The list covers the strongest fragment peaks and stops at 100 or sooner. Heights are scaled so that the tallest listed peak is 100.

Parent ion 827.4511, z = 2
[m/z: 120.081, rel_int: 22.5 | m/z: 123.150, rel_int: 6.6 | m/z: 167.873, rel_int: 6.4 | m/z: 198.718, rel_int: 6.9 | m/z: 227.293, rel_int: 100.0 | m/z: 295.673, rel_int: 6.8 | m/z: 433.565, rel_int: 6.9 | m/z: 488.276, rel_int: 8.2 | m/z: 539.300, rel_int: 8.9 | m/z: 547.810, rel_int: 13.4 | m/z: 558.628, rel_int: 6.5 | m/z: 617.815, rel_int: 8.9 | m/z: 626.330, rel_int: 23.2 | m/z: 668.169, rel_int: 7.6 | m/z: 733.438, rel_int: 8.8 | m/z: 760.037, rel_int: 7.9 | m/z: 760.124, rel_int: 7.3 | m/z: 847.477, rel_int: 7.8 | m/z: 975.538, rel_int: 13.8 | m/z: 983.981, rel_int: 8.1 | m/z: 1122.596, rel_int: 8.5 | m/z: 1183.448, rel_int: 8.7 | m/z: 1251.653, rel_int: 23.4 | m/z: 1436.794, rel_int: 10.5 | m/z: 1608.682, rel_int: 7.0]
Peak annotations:
  733.438 b8
  847.477 b9 +N
  975.538 b10 +Q
  488.276 b10^2
  1122.596 b11 +F
  1251.653 b12 +E
  626.330 b12^2
  617.815 b12-17^2
  120.081 F immonium
Peptide candidates:
1. LGAAHLGLNQFELAVT 90%
Modified residues: none
Precursor error: -0.6 ppm
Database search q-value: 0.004
Neutral mass: 1652.888 Da
Termini: one end was not made by the enzyme
Order not fixed by the main ion series: L1-L8, L13-T16

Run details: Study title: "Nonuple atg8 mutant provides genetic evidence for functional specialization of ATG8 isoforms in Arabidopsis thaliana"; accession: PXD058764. Species sampled: Arabidopsis thaliana. Seedlings in ½ MS or nitrogen-free ½ MS overnight, 50 µM biotin 1 h; streptavidin pull-down, on-bead trypsin digestion; nanoLC C18 120 min gradient, Orbitrap Exploris 480 DDA with FAIMS (CV −45/−60/−75 V). Recorded for this sample: strain: Col-0; material: seedlings, 7-day-old; extract: streptavidin pull-down of biotinylated proteins, on-bead trypsin digest. Enzyme: trypsin. Peptides were fragmented with HCD and the spectra were recorded on Orbitrap Exploris 480.